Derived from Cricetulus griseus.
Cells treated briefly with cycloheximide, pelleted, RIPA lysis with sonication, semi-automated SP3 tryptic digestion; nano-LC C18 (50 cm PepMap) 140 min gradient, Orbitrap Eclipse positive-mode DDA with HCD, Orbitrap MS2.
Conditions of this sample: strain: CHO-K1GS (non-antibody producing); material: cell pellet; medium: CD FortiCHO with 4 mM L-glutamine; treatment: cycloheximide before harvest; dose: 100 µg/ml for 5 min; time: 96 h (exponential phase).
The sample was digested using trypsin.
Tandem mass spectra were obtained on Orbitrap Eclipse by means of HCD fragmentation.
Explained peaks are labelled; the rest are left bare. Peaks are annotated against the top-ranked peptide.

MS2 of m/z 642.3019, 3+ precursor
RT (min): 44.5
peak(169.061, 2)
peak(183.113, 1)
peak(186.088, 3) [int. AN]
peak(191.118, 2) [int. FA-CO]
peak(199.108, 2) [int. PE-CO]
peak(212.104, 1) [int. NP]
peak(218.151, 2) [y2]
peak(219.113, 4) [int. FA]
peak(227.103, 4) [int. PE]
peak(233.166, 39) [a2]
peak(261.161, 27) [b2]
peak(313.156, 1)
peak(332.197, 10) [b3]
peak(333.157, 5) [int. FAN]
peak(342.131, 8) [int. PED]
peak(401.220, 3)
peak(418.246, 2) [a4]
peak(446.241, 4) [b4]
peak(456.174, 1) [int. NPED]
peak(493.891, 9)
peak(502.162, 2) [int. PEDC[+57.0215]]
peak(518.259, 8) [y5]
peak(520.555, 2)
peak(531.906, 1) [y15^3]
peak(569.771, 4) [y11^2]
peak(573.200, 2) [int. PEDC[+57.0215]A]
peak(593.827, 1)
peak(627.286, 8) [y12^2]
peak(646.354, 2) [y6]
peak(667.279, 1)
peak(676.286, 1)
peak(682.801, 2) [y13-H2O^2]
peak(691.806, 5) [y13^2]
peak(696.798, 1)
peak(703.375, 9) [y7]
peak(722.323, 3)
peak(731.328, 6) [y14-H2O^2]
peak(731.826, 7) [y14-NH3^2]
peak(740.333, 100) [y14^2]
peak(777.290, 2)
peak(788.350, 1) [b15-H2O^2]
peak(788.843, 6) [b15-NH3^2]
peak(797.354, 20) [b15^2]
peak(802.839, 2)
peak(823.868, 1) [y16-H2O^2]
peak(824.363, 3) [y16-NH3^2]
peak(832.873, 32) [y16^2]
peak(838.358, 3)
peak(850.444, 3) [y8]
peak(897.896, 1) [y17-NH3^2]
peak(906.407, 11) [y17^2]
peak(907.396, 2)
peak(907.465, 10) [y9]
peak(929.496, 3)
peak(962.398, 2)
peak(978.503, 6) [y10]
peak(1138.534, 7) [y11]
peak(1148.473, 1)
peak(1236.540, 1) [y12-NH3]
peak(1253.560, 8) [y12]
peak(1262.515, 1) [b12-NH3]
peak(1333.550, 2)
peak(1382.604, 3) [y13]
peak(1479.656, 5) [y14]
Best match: IFANPEDC[+57.0215]AGFGKGENAK, 0.99
PTMs: carbamidomethylation on C8; Bonds covered: 15 of 17; Observed mass: 1923.884 Da